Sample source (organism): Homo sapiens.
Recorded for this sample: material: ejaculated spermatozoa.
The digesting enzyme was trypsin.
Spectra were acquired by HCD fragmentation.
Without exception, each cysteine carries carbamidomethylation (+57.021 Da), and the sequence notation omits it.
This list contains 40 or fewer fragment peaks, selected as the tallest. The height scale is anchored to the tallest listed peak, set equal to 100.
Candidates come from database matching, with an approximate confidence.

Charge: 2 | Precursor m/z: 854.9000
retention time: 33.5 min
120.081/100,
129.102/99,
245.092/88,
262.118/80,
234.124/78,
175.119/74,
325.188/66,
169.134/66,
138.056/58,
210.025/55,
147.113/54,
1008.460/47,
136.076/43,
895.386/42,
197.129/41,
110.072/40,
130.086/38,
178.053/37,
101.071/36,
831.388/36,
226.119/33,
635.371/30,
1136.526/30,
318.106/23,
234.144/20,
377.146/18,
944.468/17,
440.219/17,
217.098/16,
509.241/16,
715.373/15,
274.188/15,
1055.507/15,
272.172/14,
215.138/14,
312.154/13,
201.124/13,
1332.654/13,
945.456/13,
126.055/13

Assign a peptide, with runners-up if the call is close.
* NFDPVQIEQEM(ox)QSK	high

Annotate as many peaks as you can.
147.113	y1
234.144	y2
509.241	y4
895.386	y7
1008.460	y8
1136.526	y9
1332.654	y11
262.118	b2
377.146	b3
129.102	y1-18
130.086	y1-17
831.388	y7-64
944.468	y8-64
245.092	b2-17
234.124	a2
169.134	internal PV-28
197.129	internal PV
312.154	internal DPV
325.188	internal PVQ
101.071	immonium Q
120.081	immonium F

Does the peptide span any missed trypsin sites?
There are none.

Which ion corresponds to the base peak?
The ion at m/z 120.081 is immonium F, corresponding to the immonium ion of phenylalanine.